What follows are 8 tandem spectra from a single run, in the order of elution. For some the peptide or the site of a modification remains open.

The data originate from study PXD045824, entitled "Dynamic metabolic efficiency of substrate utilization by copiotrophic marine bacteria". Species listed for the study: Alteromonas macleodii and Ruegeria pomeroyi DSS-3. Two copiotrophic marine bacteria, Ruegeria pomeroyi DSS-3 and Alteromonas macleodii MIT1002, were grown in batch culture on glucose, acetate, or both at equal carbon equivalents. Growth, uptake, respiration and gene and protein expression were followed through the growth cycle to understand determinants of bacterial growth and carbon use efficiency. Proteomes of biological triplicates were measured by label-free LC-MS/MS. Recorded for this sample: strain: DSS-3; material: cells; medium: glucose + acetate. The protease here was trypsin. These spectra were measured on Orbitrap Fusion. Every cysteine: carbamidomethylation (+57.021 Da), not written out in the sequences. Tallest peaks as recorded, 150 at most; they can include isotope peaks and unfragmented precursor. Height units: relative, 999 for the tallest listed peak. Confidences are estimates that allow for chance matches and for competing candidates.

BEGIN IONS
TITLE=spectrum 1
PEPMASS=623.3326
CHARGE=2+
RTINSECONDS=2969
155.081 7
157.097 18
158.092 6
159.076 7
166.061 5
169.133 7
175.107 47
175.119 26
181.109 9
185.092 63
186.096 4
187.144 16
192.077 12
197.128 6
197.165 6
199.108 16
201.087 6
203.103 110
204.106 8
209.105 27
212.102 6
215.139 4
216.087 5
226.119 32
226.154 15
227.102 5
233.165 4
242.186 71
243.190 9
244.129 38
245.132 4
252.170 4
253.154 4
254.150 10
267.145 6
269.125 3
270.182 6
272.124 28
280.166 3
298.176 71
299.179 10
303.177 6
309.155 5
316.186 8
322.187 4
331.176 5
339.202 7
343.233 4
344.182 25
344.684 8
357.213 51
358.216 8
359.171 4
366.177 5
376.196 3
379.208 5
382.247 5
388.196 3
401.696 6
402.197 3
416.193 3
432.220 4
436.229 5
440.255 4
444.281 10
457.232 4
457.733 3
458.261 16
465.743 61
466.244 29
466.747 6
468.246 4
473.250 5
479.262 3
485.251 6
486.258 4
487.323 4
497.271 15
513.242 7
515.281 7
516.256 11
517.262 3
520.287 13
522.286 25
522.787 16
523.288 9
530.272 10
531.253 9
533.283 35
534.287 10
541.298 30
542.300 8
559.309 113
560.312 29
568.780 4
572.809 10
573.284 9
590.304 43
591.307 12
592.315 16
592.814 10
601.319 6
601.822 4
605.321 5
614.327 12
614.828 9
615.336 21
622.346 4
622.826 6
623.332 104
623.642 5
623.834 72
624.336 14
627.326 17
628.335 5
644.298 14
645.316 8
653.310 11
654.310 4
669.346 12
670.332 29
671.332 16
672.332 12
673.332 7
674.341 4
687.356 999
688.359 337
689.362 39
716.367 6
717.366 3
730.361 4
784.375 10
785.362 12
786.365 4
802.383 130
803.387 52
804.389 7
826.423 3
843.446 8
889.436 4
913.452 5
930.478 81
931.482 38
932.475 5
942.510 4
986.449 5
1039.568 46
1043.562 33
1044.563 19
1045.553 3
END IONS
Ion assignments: 175.12: y1; 322.19: y2; 379.21: y3; 436.23: y4; 533.28: y5; 590.30: y6; 687.36: y7; 344.18: y7^2; 802.38: y8; 401.70: y8^2; 930.48: y9; 465.74: y9^2; 1043.56: y10; 522.29: y10^2; 572.81: y11^2; 203.10: b2; 316.19: b3; 444.28: b4; 559.31: b5; 158.09: y1-NH3; 516.26: y5-NH3; 573.28: y6-NH3; 670.33: y7-NH3; 784.38: y8-H2O; 785.36: y8-NH3; 913.45: y9-NH3; 457.23: y9-NH3^2; 185.09: b2-H2O; 298.18: b3-H2O; 541.30: b5-H2O; 175.11: a2; 614.33: p-H2O^2; 623.33: p^2; 155.08: internal-PG; 187.14: internal-TI-CO; 197.13: internal-TI-H2O; 212.10: internal-GPG; 215.14: internal-TI; 242.19: internal-IK; 244.13: internal-KD; 269.13: internal-GPGG; 309.16: internal-PGPG; 343.23: internal-TIK; 357.21: internal-IKD; 359.17: internal-PGGF; 366.18: internal-PGPGG; 458.26: internal-TIKD; 513.24: internal-PGPGGF; 186.10: b2-H2O iso1; 204.11: b2 iso1; 243.19: internal-IK iso1; 245.13: internal-KD iso1; 299.18: b3-H2O iso1; 344.68: y7^2 iso1; 358.22: internal-IKD iso1; 402.20: y8^2 iso1; 457.73: y9-NH3^2 iso1; 466.24: y9^2 iso1; 466.75: y9^2 iso2; 517.26: y5-NH3 iso1; 522.79: y10^2 iso1; 523.29: y10^2 iso2; 534.29: y5 iso1; 542.30: b5-H2O iso1; 560.31: b5 iso1; 591.31: y6 iso1; 614.83: p-H2O^2 iso1; 623.83: p^2 iso1; 624.34: p^2 iso2; 671.33: y7-NH3 iso1; 672.33: y7-NH3 iso2; 673.33: y7-NH3 iso3; 688.36: y7 iso1; 689.36: y7 iso2; 786.37: y8-NH3 iso1; 803.39: y8 iso1; 804.39: y8 iso2; 931.48: y9 iso1; 1044.56: y10 iso1
Proposed peptide: TTIKDPGPGGFR [99%]

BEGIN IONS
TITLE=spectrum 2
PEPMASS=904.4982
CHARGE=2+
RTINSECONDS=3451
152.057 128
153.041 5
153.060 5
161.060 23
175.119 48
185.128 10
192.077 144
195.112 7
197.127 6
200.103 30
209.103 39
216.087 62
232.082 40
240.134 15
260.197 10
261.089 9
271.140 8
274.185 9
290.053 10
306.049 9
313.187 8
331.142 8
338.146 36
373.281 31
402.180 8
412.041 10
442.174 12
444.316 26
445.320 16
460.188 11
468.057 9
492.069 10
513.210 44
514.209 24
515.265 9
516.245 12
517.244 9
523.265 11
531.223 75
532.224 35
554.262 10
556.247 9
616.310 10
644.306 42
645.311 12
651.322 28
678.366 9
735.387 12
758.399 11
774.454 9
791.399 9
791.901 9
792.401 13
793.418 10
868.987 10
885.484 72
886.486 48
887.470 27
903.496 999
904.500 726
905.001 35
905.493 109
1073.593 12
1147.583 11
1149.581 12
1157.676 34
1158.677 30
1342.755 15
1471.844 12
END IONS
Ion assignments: 678.37: y6; 735.39: y7; 1157.68: y11; 1342.76: y13; 868.99: y16^2; 209.10: b2; 338.15: b3; 523.27: b5; 651.32: b6; 904.50: p^2; 905.00: p^2 iso1; 1158.68: y11 iso1
Proposed peptide: AHEKGQPVLLGTTSIEK [98%]

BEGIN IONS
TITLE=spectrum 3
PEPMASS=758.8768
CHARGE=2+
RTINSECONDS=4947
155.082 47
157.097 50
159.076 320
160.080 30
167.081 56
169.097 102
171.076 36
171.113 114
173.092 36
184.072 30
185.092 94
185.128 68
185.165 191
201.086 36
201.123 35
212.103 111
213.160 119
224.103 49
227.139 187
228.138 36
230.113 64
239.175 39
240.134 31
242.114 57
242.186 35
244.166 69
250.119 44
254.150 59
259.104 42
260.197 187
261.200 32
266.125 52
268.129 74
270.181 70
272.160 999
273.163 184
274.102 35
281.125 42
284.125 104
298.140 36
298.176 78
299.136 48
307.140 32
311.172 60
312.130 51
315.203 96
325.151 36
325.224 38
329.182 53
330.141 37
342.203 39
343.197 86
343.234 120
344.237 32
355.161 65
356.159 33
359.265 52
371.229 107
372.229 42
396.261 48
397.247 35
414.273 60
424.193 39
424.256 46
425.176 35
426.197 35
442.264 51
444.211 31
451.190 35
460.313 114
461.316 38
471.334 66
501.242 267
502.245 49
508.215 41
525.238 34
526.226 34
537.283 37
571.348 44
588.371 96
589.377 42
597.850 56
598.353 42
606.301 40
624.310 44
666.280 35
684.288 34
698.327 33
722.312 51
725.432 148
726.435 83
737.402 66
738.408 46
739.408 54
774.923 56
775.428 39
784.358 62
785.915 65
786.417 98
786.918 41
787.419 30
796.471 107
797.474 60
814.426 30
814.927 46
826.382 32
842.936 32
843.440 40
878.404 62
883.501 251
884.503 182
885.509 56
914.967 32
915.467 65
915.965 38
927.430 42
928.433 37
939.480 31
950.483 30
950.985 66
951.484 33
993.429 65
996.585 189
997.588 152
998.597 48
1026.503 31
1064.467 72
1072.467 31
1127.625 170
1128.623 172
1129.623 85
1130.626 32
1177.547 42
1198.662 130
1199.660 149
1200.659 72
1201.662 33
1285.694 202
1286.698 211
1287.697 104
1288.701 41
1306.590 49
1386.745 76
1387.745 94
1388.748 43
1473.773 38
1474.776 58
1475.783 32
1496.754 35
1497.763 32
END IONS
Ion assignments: 501.24: y5; 784.36: y8; 1072.47: y11; 185.13: b2; 330.14: y3-NH3; 502.25: y5 iso1
Proposed peptide: IALFSSNPADPGRDG [60%]; alternatively something else [40%]
Apparently also in the isolation window: TGLVAGSGGPSTSAMLSAHQTVLK, charge 3, m/z 757.40; its peaks: 159.08: b2; 260.20: y2; 272.16: b3; 359.27: y3; 371.23: b4; 442.26: b5; 460.31: y4; 588.37: y5; 725.43: y6; 796.47: y7; 883.50: y8; 996.59: y9; 1127.63: y10; 1198.66: y11; 1285.69: y12; 1386.75: y13; 1473.77: y14

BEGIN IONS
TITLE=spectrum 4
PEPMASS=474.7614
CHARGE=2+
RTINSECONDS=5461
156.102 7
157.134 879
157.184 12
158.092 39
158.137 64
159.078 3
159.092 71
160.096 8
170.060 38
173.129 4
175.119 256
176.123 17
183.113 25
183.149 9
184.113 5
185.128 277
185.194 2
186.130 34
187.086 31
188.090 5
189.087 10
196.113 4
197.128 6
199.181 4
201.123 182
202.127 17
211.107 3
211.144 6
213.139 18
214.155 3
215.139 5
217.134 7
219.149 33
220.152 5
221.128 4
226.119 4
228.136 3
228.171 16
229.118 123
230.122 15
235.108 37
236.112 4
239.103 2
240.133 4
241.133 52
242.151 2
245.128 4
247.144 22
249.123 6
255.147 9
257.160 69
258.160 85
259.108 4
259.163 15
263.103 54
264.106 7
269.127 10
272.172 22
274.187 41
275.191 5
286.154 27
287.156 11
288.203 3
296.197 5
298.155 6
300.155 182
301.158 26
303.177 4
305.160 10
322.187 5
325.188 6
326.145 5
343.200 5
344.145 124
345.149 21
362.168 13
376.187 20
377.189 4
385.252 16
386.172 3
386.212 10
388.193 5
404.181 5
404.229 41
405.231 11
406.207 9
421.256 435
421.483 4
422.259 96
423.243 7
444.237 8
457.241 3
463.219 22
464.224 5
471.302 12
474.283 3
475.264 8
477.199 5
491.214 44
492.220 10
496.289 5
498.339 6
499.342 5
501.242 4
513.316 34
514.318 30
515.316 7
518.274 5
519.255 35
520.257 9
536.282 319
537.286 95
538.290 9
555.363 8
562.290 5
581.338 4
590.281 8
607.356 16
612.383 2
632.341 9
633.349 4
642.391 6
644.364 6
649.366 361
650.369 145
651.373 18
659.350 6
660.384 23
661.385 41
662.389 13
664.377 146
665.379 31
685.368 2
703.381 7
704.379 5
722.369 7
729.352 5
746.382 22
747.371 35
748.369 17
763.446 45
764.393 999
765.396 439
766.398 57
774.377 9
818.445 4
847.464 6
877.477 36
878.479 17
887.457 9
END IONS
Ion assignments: 175.12: y1; 274.19: y2; 421.26: y3; 536.28: y4; 649.37: y5; 325.19: y5^2; 764.39: y6; 877.48: y7; 185.13: b2; 300.16: b3; 158.09: y1-NH3; 257.16: y2-NH3; 404.23: y3-NH3; 518.27: y4-H2O; 519.26: y4-NH3; 632.34: y5-NH3; 746.38: y6-H2O; 747.37: y6-NH3; 157.13: a2; 201.12: internal-LD-CO; 219.15: internal-FV-CO; 229.12: internal-LD; 235.11: internal-DF-CO; 247.14: internal-FV; 263.10: internal-DF; 344.15: internal-DID; 362.17: internal-DFV; 376.19: internal-IDF; 491.21: internal-DIDF; 158.14: a2 iso1; 176.12: y1 iso1; 186.13: b2 iso1; 202.13: internal-LD-CO iso1; 220.15: internal-FV-CO iso1; 230.12: internal-LD iso1; 236.11: internal-DF-CO iso1; 264.11: internal-DF iso1; 275.19: y2 iso1; 301.16: b3 iso1; 345.15: internal-DID iso1; 377.19: internal-IDF iso1; 405.23: y3-NH3 iso1; 422.26: y3 iso1; 492.22: internal-DIDF iso1; 520.26: y4-NH3 iso1; 537.29: y4 iso1; 538.29: y4 iso2; 633.35: y5-NH3 iso1; 650.37: y5 iso1; 651.37: y5 iso2; 748.37: y6-NH3 iso1; 765.40: y6 iso1; 766.40: y6 iso2; 878.48: y7 iso1
Proposed peptide: ALDIDFVR [99%]

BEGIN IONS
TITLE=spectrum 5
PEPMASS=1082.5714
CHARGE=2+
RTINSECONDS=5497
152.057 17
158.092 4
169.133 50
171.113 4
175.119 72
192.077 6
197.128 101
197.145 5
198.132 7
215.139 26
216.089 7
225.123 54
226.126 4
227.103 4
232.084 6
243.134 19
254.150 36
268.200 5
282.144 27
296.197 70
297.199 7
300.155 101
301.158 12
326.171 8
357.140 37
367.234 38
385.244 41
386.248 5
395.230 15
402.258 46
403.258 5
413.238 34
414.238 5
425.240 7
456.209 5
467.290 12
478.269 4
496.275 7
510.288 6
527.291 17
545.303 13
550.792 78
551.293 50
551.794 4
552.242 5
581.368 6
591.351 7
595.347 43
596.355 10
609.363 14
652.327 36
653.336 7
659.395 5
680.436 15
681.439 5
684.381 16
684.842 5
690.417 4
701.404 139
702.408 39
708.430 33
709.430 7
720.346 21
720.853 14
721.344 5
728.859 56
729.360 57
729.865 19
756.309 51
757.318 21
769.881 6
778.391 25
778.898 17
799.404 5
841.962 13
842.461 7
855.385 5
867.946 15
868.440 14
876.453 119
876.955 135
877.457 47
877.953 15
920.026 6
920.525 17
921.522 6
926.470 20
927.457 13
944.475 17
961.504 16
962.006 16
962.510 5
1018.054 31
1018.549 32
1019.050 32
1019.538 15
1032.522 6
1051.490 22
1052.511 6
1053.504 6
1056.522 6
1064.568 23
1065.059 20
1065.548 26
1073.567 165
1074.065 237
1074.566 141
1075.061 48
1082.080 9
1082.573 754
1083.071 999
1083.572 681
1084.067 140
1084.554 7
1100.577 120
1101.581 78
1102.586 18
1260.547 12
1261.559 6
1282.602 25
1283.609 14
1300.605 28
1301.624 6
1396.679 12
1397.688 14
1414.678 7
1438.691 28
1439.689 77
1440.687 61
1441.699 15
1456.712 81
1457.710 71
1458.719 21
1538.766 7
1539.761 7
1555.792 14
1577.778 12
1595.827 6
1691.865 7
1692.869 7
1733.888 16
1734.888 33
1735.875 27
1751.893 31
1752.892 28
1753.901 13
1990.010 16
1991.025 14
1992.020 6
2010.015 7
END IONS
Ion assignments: 175.12: y1; 402.26: y3; 701.40: y6; 1100.58: y11; 550.79: y11^2; 1456.71: y15; 728.86: y15^2; 1555.79: y16; 778.39: y16^2; 1751.89: y18; 876.45: y18^2; 961.50: y20^2; 1018.05: y21^2; 243.13: b2; 300.16: b3; 413.24: b4; 510.29: b5; 609.36: b6; 708.43: b7; 1064.57: b11; 1990.01: b21; 158.09: y1-NH3; 684.38: y6-NH3; 799.40: y7-NH3; 1438.69: y15-H2O; 1439.69: y15-NH3; 720.35: y15-NH3^2; 1538.77: y16-NH3; 769.88: y16-NH3^2; 1733.89: y18-H2O; 1734.89: y18-NH3; 867.95: y18-NH3^2; 225.12: b2-H2O; 282.14: b3-H2O; 395.23: b4-H2O; 591.35: b6-H2O; 690.42: b7-H2O; 215.14: a2; 385.24: a4; 581.37: a6; 680.44: a7; 1073.57: p-H2O^2; 1074.07: p-NH3^2; 1082.57: p^2; 169.13: internal-PV-CO; 171.11: internal-LG; 197.13: internal-PV; 254.15: internal-VPG; 296.20: internal-PVV; 357.14: internal-PGSD; 367.23: internal-GIPV; 198.13: internal-PV iso1; 226.13: b2-H2O iso1; 297.20: internal-PVV iso1; 301.16: b3 iso1; 386.25: a4 iso1; 403.26: y3 iso1; 414.24: b4 iso1; 551.29: y11^2 iso1; 551.79: y11^2 iso2; 681.44: a7 iso1; 702.41: y6 iso1; 709.43: b7 iso1; 720.85: y15-NH3^2 iso1; 729.36: y15^2 iso1; 729.87: y15^2 iso2; 778.90: y16^2 iso1; 868.44: y18-NH3^2 iso1; 876.96: y18^2 iso1; 877.46: y18^2 iso2; 877.95: y18^2 iso3; 962.01: y20^2 iso1; 962.51: y20^2 iso2; 1018.55: y21^2 iso1; 1019.05: y21^2 iso2; 1074.57: p-NH3^2 iso1; 1075.06: p-NH3^2 iso2; 1083.07: p^2 iso1; 1083.57: p^2 iso2; 1084.07: p^2 iso3; 1101.58: y11 iso1; 1102.59: y11 iso2; 1440.69: y15-NH3 iso1; 1441.70: y15-NH3 iso2; 1457.71: y15 iso1; 1458.72: y15 iso2; 1539.76: y16-NH3 iso1; 1752.89: y18 iso1; 1753.90: y18 iso2; 1991.03: b21 iso1; 1992.02: b21 iso2
Proposed peptide: ELGIPVVPGSDGGVADVAEARR [95%]; alternatively ELGIPVVPGSDGVGADVAEARR [5%]
Two adjacent residues could be the other way round.

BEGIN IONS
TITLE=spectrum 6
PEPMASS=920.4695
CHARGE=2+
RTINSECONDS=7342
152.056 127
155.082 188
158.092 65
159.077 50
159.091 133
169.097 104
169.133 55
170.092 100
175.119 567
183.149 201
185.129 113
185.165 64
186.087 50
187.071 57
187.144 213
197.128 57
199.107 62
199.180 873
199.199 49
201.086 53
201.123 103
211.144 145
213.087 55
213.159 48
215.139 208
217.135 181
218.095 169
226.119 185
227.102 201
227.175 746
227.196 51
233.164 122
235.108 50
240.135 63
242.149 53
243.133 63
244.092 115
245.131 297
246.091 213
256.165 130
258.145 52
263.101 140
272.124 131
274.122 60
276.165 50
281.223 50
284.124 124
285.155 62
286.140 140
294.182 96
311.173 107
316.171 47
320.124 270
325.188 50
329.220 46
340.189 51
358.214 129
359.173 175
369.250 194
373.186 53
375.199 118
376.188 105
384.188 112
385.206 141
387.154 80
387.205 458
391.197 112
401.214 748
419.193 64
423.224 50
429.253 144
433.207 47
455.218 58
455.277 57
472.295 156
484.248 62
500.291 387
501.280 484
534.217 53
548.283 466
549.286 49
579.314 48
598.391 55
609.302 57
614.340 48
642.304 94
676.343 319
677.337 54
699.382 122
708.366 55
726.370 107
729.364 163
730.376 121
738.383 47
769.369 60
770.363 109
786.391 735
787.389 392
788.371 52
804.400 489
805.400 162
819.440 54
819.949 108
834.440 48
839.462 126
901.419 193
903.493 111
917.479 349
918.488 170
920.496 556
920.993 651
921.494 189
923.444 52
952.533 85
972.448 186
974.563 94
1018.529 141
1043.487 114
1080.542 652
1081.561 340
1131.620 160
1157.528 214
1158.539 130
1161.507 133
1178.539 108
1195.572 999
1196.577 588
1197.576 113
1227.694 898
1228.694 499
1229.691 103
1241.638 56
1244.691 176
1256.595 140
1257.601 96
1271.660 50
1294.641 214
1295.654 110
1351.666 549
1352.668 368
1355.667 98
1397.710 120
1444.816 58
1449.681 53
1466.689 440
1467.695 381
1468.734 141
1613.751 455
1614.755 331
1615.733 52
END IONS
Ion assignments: 175.12: y1; 401.21: y3; 548.28: y4; 676.34: y5; 804.40: y6; 917.48: y7; 1080.54: y8; 1195.57: y9; 1294.64: y10; 1351.67: y11; 1466.69: y12; 1613.75: y13; 227.18: b2; 923.44: b8; 158.09: y1-NH3; 384.19: y3-NH3; 786.39: y6-H2O; 1178.54: y9-NH3; 1018.53: b9-H2O; 199.18: a2; 199.11: internal-PE-CO; 227.10: internal-PE; 235.11: internal-FD-CO; 242.15: internal-LQ; 263.10: internal-FD; 272.12: internal-DGV; 320.12: internal-FDG; 373.19: internal-QFP; 376.19: internal-LFD; 419.19: internal-FDGV; 433.21: internal-LFDG; 549.29: y4 iso1; 787.39: y6-H2O iso1; 805.40: y6 iso1; 918.49: y7 iso1; 1196.58: y9 iso1; 1197.58: y9 iso2; 1295.65: y10 iso1; 1352.67: y11 iso1; 1467.70: y12 iso1; 1614.76: y13 iso1
Proposed peptide: LLFDGVDYLQQFPER [99%]

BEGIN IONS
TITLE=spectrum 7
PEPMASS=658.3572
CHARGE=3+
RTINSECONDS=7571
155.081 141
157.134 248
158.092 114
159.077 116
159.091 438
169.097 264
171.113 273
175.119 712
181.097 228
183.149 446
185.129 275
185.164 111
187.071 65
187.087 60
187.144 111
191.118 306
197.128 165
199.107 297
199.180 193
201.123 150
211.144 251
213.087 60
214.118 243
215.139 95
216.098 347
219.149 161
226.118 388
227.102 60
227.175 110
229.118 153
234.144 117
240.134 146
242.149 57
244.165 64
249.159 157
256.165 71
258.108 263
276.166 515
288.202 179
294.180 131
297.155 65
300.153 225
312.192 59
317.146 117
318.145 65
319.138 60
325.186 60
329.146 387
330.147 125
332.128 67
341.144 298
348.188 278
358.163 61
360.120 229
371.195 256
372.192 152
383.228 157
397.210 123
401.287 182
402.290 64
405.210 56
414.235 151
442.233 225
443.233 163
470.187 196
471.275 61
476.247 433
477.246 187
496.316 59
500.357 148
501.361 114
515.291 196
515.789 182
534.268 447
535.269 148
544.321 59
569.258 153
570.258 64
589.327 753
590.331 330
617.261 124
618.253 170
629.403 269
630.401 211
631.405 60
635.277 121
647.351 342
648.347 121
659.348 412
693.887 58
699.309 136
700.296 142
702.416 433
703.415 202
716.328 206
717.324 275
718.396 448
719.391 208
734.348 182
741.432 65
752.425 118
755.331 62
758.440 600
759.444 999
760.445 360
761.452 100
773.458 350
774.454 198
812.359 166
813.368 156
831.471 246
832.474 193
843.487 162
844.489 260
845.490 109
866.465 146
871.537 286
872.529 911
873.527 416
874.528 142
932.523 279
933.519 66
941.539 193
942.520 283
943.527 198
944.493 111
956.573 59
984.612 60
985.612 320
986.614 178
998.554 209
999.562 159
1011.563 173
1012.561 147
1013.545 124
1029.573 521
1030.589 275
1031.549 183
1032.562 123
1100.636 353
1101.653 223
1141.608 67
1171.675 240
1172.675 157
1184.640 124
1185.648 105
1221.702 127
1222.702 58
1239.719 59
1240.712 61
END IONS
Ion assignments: 234.14: y2; 348.19: y3; 534.27: y4; 647.35: y5; 831.47: y7; 932.52: y8; 1029.57: y9; 515.29: y9^2; 1239.72: y11; 216.10: b2; 317.15: b3; 635.28: b6; 734.35: b7; 944.49: b9; 1011.56: y9-H2O; 1221.70: y11-H2O; 618.25: b6-NH3; 717.32: b7-NH3; 294.18: internal-LPT-H2O; 312.19: internal-LPT; 319.14: internal-FNG; 383.23: internal-PTIA; 496.32: internal-PTIAL; 159.09: imm W; 515.79: y9^2 iso1; 535.27: y4 iso1; 832.47: y7 iso1; 933.52: y8 iso1; 1012.56: y9-H2O iso1; 1222.70: y11-H2O iso1; 1240.71: y11 iso1
Proposed peptide: TNTFNGVPLPTIALWNSK [99%]
Apparently also in the isolation window: AAADLIEEVILR, charge 2, m/z 656.88; its peaks: 175.12: y1; 214.12: b3; 288.20: y2; 329.15: b4; 401.29: y3; 442.23: b5; 500.36: y4; 629.40: y5; 758.44: y6; 984.61: y8

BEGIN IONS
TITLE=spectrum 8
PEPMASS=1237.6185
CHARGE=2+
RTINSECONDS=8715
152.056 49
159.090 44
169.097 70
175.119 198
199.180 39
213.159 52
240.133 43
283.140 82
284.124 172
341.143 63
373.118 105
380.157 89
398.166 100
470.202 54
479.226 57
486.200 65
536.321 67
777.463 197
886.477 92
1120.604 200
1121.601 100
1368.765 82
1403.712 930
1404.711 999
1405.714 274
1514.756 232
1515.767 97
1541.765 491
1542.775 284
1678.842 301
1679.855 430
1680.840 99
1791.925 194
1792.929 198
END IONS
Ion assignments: 175.12: y1; 536.32: y4; 777.46: y6; 1120.60: y9; 1403.71: y12; 1678.84: y14; 1791.93: y15; 1514.76: y13-NH3; 479.23: b6-H2O; 169.10: internal-PA; 283.14: internal-GGPA; 284.12: internal-PAD; 341.14: internal-GPAD; 470.20: internal-PADW; 159.09: imm W; 1121.60: y9 iso1; 1404.71: y12 iso1; 1405.71: y12 iso2; 1515.77: y13-NH3 iso1; 1679.86: y14 iso1; 1792.93: y15 iso1
Proposed peptide: VGGPADWLFQPADIDDLQTFLR [90%]